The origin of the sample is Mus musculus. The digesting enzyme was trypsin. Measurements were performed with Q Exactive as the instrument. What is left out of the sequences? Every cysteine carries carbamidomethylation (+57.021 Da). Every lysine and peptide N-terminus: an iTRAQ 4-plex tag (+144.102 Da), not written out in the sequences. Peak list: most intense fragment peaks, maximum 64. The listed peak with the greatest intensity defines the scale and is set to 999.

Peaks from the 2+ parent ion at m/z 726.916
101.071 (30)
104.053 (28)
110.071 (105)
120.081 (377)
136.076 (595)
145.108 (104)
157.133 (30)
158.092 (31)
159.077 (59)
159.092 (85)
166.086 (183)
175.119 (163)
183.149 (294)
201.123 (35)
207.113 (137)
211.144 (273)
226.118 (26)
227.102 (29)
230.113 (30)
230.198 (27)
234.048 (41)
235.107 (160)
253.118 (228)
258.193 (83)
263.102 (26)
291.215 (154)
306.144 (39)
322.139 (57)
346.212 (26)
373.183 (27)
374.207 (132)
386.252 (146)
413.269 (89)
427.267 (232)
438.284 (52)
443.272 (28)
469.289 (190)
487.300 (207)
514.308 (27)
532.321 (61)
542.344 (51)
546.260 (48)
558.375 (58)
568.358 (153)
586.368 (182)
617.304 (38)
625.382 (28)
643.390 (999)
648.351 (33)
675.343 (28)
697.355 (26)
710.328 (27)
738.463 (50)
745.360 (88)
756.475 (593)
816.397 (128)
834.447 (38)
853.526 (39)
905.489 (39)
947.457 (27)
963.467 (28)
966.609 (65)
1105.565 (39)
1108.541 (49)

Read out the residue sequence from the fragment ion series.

The precursor is at m/z 726.916, its charge is 2+, and its neutral mass is 1451.817 Da.

y ions in order from the C-terminus, measured from water plus a proton (19.018):
y1 166.086: +147.068 = F
y2 253.118: +87.032 = S
y ion 697.355: +444.237 = a gap (residues unknown)
Last y -> MH+ (whole peptide): 755.47 = a gap (residues unknown)

b ladder (N-terminus first), start = proton (1.007):
b1 258.193: +257.186 = L/I with the terminal +144.10
b2 386.252: +128.059 = Q
b3 487.300: +101.048 = T
b4 586.368: +99.068 = V
b5 643.390: +57.022 = G
b6 756.475: +113.085 = L/I
b7 853.526: +97.051 = P
b8 966.609: +113.083 = L/I

Between the cleavages of b 966.609 and y 253.118, by the precursor mass: 234.11 = a gap that could be A + Y, or F + S, or H + P

Putting the steps together: LQTVGLPL[234.11]SF. This is not a full sequence. I and L are not distinguished.

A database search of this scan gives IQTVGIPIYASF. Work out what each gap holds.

- YA: calculated 234.100, observed 234.11
Total: 1451.815 Da calculated, 1451.817 Da from the precursor.

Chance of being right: 99%
Fragment ions: b5+ = 643.390; Imm-Y = 136.076; b6+ = 756.475; Imm-F = 120.081; IP-CO internal = 183.149; IP internal = 211.144; y2+ = 253.118; b3+ = 487.300; b3-H2O+ = 469.289; y1+ = 166.086; b4+ = 586.368; y2-H2O+ = 235.107; b4-H2O+ = 568.358; b2+ = 386.252; PIY internal = 374.207; whole tag = 145.108; b1+ = 258.193; b8+ = 966.609; AS internal = 159.077; a4+ = 558.375; YAS internal = 322.139; b6-H2O+ = 738.463; b7+ = 853.526; y3-H2O+ = 306.144; TV internal = 201.123; Imm-Q = 101.071; QT internal = 230.113; b5-H2O+ = 625.382; a1+ = 230.198; y6+ = 697.355